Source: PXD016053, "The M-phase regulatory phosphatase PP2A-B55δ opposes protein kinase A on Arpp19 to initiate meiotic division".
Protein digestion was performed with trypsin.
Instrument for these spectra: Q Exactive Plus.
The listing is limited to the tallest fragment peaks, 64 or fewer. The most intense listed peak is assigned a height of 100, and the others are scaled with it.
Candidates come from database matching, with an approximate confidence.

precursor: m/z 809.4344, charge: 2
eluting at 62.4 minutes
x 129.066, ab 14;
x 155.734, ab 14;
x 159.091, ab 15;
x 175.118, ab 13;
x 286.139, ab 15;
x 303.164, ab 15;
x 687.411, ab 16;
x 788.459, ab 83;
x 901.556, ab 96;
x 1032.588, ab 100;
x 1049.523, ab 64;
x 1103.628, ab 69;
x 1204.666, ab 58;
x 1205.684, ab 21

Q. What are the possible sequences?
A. LGDQTAMITAILQSR (very high)

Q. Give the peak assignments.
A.
m/z 175.118: y1
m/z 286.139: b3
m/z 687.411: y6
m/z 788.459: y7
m/z 901.556: y8
m/z 1032.588: y9
m/z 1103.628: y10
m/z 1204.666: y11

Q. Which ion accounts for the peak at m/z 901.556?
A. Assignment for m/z 901.556: y8, i.e. the last 8 residues (ITAILQSR), charge 1+.